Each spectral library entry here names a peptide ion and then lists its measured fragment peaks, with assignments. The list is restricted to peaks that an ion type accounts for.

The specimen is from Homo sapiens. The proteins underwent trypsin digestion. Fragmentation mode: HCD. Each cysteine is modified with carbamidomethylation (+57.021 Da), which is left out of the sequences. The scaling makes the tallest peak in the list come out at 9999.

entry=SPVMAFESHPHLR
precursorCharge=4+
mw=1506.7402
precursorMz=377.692
m/z,intensità,assegnazione
102.055,604,imm E
104.053,668,imm M
110.072,4614,imm H
120.081,9999,imm F
157.097,887,a2
158.093,594,y1-17
169.134,1040,int. PV-28
175.119,3549,y1
185.092,827,b2
197.129,986,int. PV
225.098,1389,int. SH
235.119,934,int. HP
261.661,640,y4^2
266.150,648,b3-18
284.161,2175,b3
288.203,3476,y2
330.190,871,y5^2
373.707,737,y6^2
415.202,861,b4
425.263,811,y3
429.223,1448,y7-18^2
438.228,748,y7^2
511.763,843,y8^2
522.315,8300,y4
746.407,669,y6
Confidence: 99%

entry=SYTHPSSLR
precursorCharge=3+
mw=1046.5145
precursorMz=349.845
m/z,intensità,assegnazione
110.072,2932,imm H
136.076,2678,imm Y
158.093,330,y1-17
175.119,1495,y1
211.119,330,int. TH-28
221.103,565,int. TH-18
223.108,6689,a2
239.114,3120,int. TH
280.164,398,y5^2
375.233,426,y3
462.267,1618,y4
541.309,364,y5-18
559.319,9999,y5
Confidence: 99%